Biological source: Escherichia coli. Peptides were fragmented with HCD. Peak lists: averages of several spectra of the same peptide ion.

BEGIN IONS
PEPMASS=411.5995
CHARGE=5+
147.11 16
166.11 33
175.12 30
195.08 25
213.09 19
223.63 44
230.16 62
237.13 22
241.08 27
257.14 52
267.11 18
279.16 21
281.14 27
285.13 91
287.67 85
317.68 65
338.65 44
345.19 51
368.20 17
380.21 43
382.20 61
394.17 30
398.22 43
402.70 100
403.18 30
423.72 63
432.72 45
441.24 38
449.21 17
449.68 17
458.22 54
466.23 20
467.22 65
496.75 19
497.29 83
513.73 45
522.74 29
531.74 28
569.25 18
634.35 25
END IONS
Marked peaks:
- 147.11: y1 +K
- 230.16: y3^2+ +RR
- 287.67: y4^2+ +D
- 345.19: y5^2+ +D
- 402.70: y6^2+ +D
- 467.22: y7^2+ +E
- 531.74: y8^2+ +E
- 285.13: b2 +HF
- 398.22: b3 +L
- 497.29: b4 +V
- 634.35: b5 +H
- 317.68: b5^2+
- 382.20: b6^2+ +E
- 432.72: b7^2+ +T
- 496.75: b8^2+ +Q
- 279.16: y4-NH3^2+
- 458.22: y7-H2O^2+
- 522.74: y8-H2O^2+
- 380.21: b3-H2O
- 423.72: b7-H2O^2+
- 257.14: a2
- 237.13: internal VH
- 267.11: internal HE
Candidate: HFLVHETQEEDDDRRK, probability 99%
Explained intensity: 70%
Bonds covered: 13 of 15
Protein's organism: Escherichia coli
Residues whose order the peaks leave open: H1-F2